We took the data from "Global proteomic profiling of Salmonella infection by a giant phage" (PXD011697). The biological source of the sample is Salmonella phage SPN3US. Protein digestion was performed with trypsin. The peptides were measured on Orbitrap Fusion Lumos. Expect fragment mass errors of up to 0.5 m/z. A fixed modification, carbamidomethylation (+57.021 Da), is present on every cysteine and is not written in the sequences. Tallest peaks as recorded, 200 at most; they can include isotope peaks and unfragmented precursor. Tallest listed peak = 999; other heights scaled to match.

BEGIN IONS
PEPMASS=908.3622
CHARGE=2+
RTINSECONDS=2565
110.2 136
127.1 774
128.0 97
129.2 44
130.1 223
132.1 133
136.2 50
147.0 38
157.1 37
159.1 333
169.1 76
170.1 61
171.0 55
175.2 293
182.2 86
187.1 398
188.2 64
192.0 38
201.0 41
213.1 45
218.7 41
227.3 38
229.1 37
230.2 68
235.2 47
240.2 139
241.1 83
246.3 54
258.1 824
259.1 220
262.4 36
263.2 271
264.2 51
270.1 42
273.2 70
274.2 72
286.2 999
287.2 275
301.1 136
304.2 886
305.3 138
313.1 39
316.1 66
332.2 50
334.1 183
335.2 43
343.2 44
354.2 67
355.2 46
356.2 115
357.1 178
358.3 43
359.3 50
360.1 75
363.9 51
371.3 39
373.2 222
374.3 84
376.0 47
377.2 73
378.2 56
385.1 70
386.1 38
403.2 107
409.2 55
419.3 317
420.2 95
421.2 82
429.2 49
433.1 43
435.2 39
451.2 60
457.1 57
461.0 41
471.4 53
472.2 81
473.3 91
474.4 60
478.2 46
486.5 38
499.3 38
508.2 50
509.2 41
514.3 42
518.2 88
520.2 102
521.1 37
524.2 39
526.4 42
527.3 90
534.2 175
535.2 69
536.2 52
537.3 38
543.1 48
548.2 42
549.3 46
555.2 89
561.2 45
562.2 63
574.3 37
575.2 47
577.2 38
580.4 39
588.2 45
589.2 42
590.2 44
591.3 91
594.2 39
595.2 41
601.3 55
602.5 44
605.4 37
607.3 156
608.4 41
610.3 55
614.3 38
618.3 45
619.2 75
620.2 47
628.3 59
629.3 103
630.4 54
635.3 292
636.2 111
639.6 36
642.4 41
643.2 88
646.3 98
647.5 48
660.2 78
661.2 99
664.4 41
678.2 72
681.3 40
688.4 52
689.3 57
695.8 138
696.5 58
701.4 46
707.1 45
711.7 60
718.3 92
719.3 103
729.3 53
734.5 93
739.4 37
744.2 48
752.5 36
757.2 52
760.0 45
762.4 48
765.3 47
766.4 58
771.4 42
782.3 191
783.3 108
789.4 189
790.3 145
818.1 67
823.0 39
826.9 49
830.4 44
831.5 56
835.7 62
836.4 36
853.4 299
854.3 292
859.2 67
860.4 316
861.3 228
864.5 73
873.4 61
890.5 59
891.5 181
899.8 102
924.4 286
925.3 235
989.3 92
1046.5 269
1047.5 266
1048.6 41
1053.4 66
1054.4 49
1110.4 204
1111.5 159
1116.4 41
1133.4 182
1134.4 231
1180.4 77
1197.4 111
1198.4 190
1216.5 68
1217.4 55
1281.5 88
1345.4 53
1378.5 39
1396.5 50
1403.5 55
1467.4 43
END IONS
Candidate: VWADM(ox)SGEAAM(ox)TDDER, high, 99%
Calculated monoisotopic mass: 1814.7087 Da; Protein match: Putative tail sheath protein (SPN3US_0256, G5DEZ9); Order not shown by the fragments: V1-W2
Fragment annotation: b2 at 286.2, y2 at 304.2, a2 at 258.1, Imm-W at 159.1, y3 at 419.3, y7 at 853.4, y1 at 175.2, y5 at 635.3, y8 at 924.4, y10 at 1110.4, y6 at 782.3, b3 at 357.1, y4 at 534.2, y10 isotope at 1111.5, y5 isotope at 636.2, y11 at 1197.4, y6 isotope at 783.3, y3 isotope at 420.2, a5 at 591.3, y9^2+ at 527.3, b4 at 472.2, b5 at 619.2, y4 isotope at 535.2, y9 at 1053.4, b5-H2O at 601.3, b6-H2O at 688.4, y9 isotope at 1054.4, y6-NH3 at 765.3, y5-NH3 at 618.3, b3 isotope at 358.3, y1-H2O at 157.1